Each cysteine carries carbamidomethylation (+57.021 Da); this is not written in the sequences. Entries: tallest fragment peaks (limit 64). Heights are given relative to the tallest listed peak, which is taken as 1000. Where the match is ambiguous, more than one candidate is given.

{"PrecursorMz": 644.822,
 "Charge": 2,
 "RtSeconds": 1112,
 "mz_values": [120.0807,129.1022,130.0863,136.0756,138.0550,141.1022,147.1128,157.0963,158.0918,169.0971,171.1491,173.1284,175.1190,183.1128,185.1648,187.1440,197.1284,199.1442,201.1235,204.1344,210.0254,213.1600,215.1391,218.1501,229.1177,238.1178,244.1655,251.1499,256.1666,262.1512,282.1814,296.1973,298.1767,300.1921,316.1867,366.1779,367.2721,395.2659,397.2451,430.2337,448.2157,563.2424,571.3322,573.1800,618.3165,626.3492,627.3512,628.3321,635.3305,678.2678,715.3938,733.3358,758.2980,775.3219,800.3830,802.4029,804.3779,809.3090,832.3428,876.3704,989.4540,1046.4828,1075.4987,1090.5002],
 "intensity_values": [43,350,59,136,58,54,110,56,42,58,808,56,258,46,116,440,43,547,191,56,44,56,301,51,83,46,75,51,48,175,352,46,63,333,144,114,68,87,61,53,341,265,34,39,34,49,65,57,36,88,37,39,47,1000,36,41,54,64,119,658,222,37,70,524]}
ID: VVTITPDDGESR [almost certain]
Mods: none
Formula: C53H89N15O22
Theoretical neutral mass: 1287.6307 Da
Intensity explained: 72%
Fragment assignments:
175.1190 y1+
262.1512 y2+
448.2157 y4+
563.2424 y5+
678.2678 y6+
775.3219 y7+
876.3704 y8+
989.4540 y9+
1090.5002 y10+
199.1442 b2+
300.1921 b3+
158.0918 y1-NH3+
758.2980 y7-NH3+
282.1814 b3-H2O+
395.2659 b4-H2O+
171.1491 a2+
173.1284 int. VT-CO
183.1128 int. VT-H2O
187.1440 int. TI-CO
197.1284 int. TI-H2O
201.1235 int. VT
215.1391 int. TI
298.1767 int. TIT-H2O
316.1867 int. TIT

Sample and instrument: Digestion enzyme: trypsin. The instrument in this experiment was Q Exactive HF; ions were fragmented by HCD.